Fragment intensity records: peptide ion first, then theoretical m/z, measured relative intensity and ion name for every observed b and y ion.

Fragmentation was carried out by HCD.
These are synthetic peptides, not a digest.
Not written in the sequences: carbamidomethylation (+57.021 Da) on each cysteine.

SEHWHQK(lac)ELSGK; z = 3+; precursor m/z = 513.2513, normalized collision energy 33
147.113,100 [y1]
291.166,68 [y3]
567.752,66 [b8²⁺]
204.134,59 [y2]
733.409,53 [y6]
661.336,52 [y10²⁺]
354.141,52 [b3]
592.807,48 [y9²⁺]
503.230,45 [b7²⁺]
404.250,40 [y4]
499.767,39 [y8²⁺]
998.527,38 [y8]
533.293,34 [y5]
861.468,33 [y7]
217.082,32 [b2]
540.220,28 [b4]
677.279,26 [b5]
805.338,21 [b6]
403.172,20 [b6²⁺]
624.294,19 [b9²⁺]
339.143,10 [b5²⁺]

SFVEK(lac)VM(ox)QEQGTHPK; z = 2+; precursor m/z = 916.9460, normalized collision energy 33
235.108,100 [b2]
244.166,59 [y2]
1071.489,59 [y9]
1170.557,42 [y10]
334.176,41 [b3]
924.453,28 [y8]
539.294,27 [y5]
663.335,25 [b5]
796.395,23 [y7]
381.224,21 [y3]
463.219,20 [b4]
667.352,18 [y6]
1370.673,17 [y11]
1499.716,15 [y12]
762.403,9 [b6]
147.113,8 [y1]
799.896,6 [y13²⁺]
685.840,6 [y11²⁺]
482.272,6 [y4]
750.362,5 [y12²⁺]
909.439,4 [b7]
1166.540,3 [b9]
1589.726,3 [b13]
536.248,2 [y9²⁺]

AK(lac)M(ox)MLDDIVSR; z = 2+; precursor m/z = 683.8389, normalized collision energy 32
272.160,100 [b2]
948.482,62 [y8]
1095.517,54 [y9]
704.357,49 [y6]
817.441,45 [y7]
419.196,27 [b3]
474.303,26 [y4]
262.151,25 [y2]
589.330,20 [y5]
361.219,16 [y3]
175.119,13 [y1]
648.320,10 [y10²⁺]
550.236,8 [b4]
663.320,2 [b5]
778.347,1 [b6]
893.374,1 [b7]
332.164,1 [b5²⁺]
1006.458,1 [b8]
409.224,1 [y7²⁺]

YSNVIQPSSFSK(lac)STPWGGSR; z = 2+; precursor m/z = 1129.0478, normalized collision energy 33
1552.739,100 [y14]
1680.798,25 [y15]
365.146,24 [b3]
464.214,22 [b4]
659.326,20 [y6]
1793.882,9 [y16]
1134.554,8 [y10]
847.406,7 [y8]
1281.622,7 [y11]
760.374,6 [y7]
577.298,5 [b5]
1047.516,5 [y19²⁺]
1047.522,5 [y9]
175.119,5 [y1]
1368.654,4 [y12]
376.194,4 [y4]
1455.686,3 [y13]
705.357,3 [b6]

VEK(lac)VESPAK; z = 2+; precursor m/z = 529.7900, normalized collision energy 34
830.462,100 [y7]
630.346,84 [y6]
531.277,57 [y5]
315.203,54 [y3]
402.235,52 [y4]
429.234,41 [b3]
959.504,38 [y8]
229.118,34 [b2]
415.735,19 [y7²⁺]
147.113,18 [y1]
218.150,7 [y2]
480.256,5 [y8²⁺]
528.303,3 [b4]
315.676,1 [y6²⁺]

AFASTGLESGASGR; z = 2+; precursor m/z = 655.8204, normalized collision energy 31
219.113,100 [b2]
833.411,66 [y9]
663.306,55 [y7]
1021.491,48 [y11]
534.263,43 [y6]
934.459,35 [y10]
1092.528,33 [y12]
290.150,28 [b3]
776.390,23 [y8]
447.231,19 [y5]
319.172,10 [y3]
175.119,10 [y1]
535.251,9 [b6]
777.378,7 [b8]
390.210,5 [y4]
377.182,5 [b4]
332.156,5 [y7²⁺]
232.140,5 [y2]
620.302,3 [y13²⁺]
467.733,3 [y10²⁺]
648.335,2 [b7]
388.698,1 [y8²⁺]
478.230,1 [b5]
417.209,1 [y9²⁺]
1239.596,1 [y13]
546.768,1 [y12²⁺]
992.468,1 [b11]
511.249,1 [y11²⁺]
864.410,1 [b9]

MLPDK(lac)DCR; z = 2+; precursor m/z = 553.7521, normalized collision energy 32
245.132,100 [b2]
175.119,14 [y1]
657.328,1 [b5]
772.355,1 [b6]
457.212,1 [b4]
862.372,1 [y6]
342.185,1 [b3]

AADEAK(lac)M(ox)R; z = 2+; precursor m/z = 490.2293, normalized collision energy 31
143.081,100 [b2]
837.377,75 [y6]
175.119,61 [y1]
593.308,56 [y4]
522.270,45 [y3]
258.108,41 [b3]
722.350,40 [y5]
322.154,26 [y2]
458.188,14 [b5]
387.151,13 [b4]
908.414,12 [y7]
297.157,8 [y4²⁺]
454.711,6 [y7²⁺]
419.192,6 [y6²⁺]
361.679,2 [y5²⁺]
805.340,1 [b7]